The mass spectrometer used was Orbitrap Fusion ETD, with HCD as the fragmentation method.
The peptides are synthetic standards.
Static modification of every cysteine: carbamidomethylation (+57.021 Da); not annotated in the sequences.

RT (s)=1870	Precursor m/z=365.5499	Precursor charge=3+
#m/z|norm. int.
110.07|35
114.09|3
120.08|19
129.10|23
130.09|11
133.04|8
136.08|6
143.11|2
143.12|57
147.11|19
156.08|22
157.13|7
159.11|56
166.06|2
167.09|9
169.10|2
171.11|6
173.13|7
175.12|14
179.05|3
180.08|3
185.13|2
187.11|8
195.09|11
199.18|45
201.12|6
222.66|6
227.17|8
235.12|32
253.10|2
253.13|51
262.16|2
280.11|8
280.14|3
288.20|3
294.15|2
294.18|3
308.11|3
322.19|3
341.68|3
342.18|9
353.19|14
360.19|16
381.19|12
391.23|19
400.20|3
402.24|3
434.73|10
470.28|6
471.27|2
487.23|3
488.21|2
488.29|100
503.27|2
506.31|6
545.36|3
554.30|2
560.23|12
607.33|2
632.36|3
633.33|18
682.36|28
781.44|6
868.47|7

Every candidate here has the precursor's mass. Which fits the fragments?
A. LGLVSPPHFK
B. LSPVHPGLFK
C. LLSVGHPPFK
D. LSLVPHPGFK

Chosen: C (LLSVGHPPFK). Matched b and y ions stand at 3 for A, 3 for B, 10 for C and 7 for D.

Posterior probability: 99%
Peak identities: 488.29 y4; 199.18 a2; 110.07 Imm-H; 682.36 y6; 129.10 y1-H2O; 147.11 y1; 120.08 Imm-F; 391.23 y3; 381.19 int. SVGH; 130.09 y1-NH3; 434.73 y8++; 342.18 int. PPF; 227.17 b2; 868.47 y8; 781.44 y7; 470.28 y4-H2O; 294.18 y2; 341.68 y6++; 294.15 int. VGH